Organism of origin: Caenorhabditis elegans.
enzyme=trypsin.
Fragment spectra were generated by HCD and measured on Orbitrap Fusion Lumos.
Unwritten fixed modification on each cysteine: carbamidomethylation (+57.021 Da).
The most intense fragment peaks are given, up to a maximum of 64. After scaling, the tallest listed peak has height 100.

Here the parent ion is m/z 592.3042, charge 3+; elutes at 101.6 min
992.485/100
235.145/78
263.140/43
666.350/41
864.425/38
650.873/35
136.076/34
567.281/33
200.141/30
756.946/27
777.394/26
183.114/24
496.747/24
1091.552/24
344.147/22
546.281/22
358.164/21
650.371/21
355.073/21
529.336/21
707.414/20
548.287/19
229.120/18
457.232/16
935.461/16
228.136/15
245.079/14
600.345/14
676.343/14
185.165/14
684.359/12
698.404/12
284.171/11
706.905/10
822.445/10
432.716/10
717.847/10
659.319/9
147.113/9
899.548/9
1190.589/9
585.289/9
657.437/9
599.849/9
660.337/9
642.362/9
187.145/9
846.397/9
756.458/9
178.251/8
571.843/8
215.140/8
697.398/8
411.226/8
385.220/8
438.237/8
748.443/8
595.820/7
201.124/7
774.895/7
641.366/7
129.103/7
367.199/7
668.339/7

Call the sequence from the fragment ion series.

The neutral mass calculated from the precursor m/z 592.3042 and charge 3+ is 1773.891 Da.

y ladder as read from the C-terminus, with water plus a proton (19.018) as the base:
y1 147.113: +128.095 = K
y2 284.171: +137.058 = H
y3 385.220: +101.049 = T
y4 548.287: +163.067 = Y
y5 676.343: +128.056 = Q
y6 777.394: +101.051 = T
y7 864.425: +87.031 = S
y8 935.461: +71.036 = A
y9 992.485: +57.024 = G
y10 1091.552: +99.067 = V
Remainder from the last y ion to MH+: 683.35 = a gap (residues unknown)

b-ion series, N-terminus onward, starting at 1.007 (a proton):
b2 228.136: +227.129 = a gap consistent with A + R, or L/I + N, or Q + V
b? 585.289: +357.153 = a gap (residues unknown)
b? 684.359: +99.070 = V

Together the steps give [227.129][357.153]VVGASTQYTHK, with each open stretch written as its mass.

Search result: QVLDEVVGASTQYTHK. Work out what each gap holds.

- QV: calculated 227.127, observed 227.129
- LDE: calculated 357.154, observed 357.153
Peptide mass: 1773.890 Da (calculated).

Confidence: 99%
Explained peaks: y1-H2O = 129.103; immonium Y = 136.076; y1 = 147.113; a2 = 200.141; int. LD-CO = 201.124; b2 = 228.136; int. LD = 229.120; int. DE = 245.079; y2 = 284.171; int. DEV = 344.147; int. LDE = 358.164; y3 = 385.220; y7^2 = 432.716; b4-H2O = 438.237; int. VLDE = 457.232; y9^2 = 496.747; y10^2 = 546.281; y4 = 548.287; b5-H2O = 567.281; b5 = 585.289; y11^2 = 595.820; y5-NH3 = 659.319; y12^2 = 660.337; b6-H2O = 666.350; y5 = 676.343; b6 = 684.359; y13^2 = 717.847; y6 = 777.394; b8-H2O = 822.445; y7 = 864.425; y8 = 935.461; y9 = 992.485; y10 = 1091.552